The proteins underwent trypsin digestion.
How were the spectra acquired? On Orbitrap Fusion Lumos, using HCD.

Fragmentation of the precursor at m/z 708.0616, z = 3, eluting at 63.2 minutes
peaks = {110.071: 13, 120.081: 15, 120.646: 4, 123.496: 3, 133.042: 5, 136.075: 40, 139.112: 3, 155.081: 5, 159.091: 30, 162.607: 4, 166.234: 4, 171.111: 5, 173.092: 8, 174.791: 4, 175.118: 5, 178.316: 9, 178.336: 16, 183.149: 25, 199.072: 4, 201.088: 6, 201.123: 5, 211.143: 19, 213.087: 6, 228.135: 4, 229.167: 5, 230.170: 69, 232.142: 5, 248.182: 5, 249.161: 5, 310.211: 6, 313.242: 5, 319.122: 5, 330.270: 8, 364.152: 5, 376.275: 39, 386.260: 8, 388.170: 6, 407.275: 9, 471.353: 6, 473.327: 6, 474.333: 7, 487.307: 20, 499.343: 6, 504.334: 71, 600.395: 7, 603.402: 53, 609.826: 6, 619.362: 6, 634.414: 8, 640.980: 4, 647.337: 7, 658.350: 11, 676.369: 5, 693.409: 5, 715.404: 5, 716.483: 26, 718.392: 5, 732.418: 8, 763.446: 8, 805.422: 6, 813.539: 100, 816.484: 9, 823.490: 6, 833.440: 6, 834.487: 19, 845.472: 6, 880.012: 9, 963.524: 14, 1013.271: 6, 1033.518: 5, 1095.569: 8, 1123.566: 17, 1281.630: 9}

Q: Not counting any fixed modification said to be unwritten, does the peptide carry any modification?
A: Yes. Modification list: a TMT 6/10/11-plex tag on K5, carbamidomethylation on C7 and a TMT 6/10/11-plex tag on K13.

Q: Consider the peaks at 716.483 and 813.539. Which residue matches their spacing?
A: The gap comes to 97.056. The residue that fits is proline (P), residue mass 97.053.

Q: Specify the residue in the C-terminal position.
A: K = lysine.

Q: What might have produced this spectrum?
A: EAYLK[TMT6plex]EC[Carbamidomethyl]WPLVQK[TMT6plex] (almost certain, 99%)

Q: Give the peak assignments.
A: 376.275 y1 | 504.334 y2 | 603.402 y3 | 716.483 y4 | 813.539 y5 | 407.275 y5(2+) | 823.490 y9(2+) | 880.012 y10(2+) | 201.088 b2 | 364.152 b3 | 834.487 b5 | 963.524 b6 | 1123.566 b7 | 487.307 y2-NH3 | 816.484 b5-H2O | 173.092 a2 | 1095.569 a7 | 183.149 internal PL-CO | 211.143 internal PL | 228.135 internal VQ | 310.211 internal PLV | 600.395 internal LK[TMT6plex]E | 634.414 internal YLK[TMT6plex] | 647.337 internal K[TMT6plex]EC[Carbamidomethyl] | 133.042 C(cam) immonium | 136.075 Y immonium | 159.091 W immonium | 230.170 tag ion

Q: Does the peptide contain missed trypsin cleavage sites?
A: The sequence shows 1: after K5.